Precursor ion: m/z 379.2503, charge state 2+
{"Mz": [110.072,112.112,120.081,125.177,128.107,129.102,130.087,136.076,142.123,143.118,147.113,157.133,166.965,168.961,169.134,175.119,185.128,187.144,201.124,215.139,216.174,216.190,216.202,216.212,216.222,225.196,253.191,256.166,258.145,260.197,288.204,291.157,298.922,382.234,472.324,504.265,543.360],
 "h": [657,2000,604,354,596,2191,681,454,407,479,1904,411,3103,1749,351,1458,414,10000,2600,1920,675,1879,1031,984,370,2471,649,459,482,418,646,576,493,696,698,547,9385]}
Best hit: TIAIALR
Confidence in the match: 80%
Neutral mass: 756.486 Da
Peaks accounted for: 157.133 is internal IA-CO; 175.119 is y1; 185.128 is internal IA; 187.144 is a2; 215.139 is b2; 256.166 is internal AIA; 288.204 is y2; 472.324 is y4; 543.360 is y5

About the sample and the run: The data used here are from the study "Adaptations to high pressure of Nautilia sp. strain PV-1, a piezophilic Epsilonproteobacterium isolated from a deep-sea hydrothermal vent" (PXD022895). The specimen is from Nautilia sp. PV-1. Conditions of this sample: strain: PV-1; material: cells; genome: NZ_CP026530. Digestion protease: trypsin. Spectra from Q Exactive HF.